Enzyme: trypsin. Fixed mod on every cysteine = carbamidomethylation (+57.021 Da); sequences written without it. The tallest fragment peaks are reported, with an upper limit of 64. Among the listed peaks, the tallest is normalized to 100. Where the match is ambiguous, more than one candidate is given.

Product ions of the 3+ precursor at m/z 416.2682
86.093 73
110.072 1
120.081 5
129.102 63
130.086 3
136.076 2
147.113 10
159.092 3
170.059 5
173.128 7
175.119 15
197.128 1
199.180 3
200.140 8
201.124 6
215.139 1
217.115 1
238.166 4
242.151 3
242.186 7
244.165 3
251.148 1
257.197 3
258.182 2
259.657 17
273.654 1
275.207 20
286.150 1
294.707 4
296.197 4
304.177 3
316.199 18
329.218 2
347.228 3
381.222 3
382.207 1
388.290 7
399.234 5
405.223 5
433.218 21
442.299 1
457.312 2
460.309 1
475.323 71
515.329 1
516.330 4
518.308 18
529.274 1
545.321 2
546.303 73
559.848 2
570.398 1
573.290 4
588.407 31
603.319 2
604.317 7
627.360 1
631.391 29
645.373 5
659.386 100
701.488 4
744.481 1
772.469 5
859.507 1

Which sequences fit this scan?
FRELLISLKK
Confidence in the match: 99%

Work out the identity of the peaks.
120.08 imm(F), 129.10 y1-H2O, 130.09 y1-NH3, 147.11 y1, 173.13 internal IS-CO, 201.12 internal IS, 217.12 b3²⁺, 238.17 y4²⁺, 242.19 internal LK, 257.20 y2-H2O, 258.18 y2-NH3, 273.65 b4²⁺, 275.21 y2, 286.15 internal RE, 294.71 y5²⁺, 304.18 b2, 329.22 internal SLK, 381.22 internal REL-H2O, 388.29 y3, 399.23 internal REL, 405.22 a3, 433.22 b3, 442.30 internal ISLK, 457.31 y4-H2O, 475.32 y4, 518.31 a4, 529.27 b4-NH3, 546.30 b4, 570.40 y5-H2O, 588.41 y5, 631.39 a5, 659.39 b5, 701.49 y6, 744.48 a6, 772.47 b6, 859.51 b7